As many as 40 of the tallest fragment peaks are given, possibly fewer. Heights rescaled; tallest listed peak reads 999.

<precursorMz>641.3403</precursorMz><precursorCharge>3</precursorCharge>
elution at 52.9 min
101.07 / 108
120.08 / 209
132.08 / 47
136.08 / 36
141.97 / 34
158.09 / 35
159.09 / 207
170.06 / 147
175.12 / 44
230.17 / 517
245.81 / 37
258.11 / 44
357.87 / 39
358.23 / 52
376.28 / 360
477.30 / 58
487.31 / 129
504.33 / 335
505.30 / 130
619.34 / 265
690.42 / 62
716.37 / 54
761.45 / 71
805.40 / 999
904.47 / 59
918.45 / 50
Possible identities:
#1 (+229.16)-AGFNADVQEAWQK(+229.16) (prob. 99%)
PTMs: a TMT 6/10/11-plex tag on the N-terminus and a TMT 6/10/11-plex tag on K13
Molecular formula: C81[13C]8H134N20[15N]2O25
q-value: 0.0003
Source protein: Hemoglobin subunit beta-1 (ba1, Q90486)
Protein's organism: Danio rerio
Precursor neutral mass: 1920.999 Da
Peptide ends: one end was not made by the enzyme
Order not fixed by the main ion series: A1-G2, A5-D6, Q8-E9
Peak identities: 805.40 b6, 230.17 tag ion, 376.28 y1, 504.33 y2, 619.34 b4, 120.08 Imm-F, 159.09 Imm-W, 505.30 b3, 487.31 y2-NH3, 101.07 Imm-Q, 761.45 y4, 690.42 y3, 904.47 b7, 477.30 a3, 358.23 b2, 258.11 QE internal

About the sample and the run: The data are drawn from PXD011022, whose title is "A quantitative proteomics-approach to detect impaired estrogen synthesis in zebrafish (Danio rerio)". This one is from Danio rerio. Conditions of this sample: material: liver; time: 21 days exposure. The proteins underwent trypsin digestion. The spectra were recorded on Q Exactive.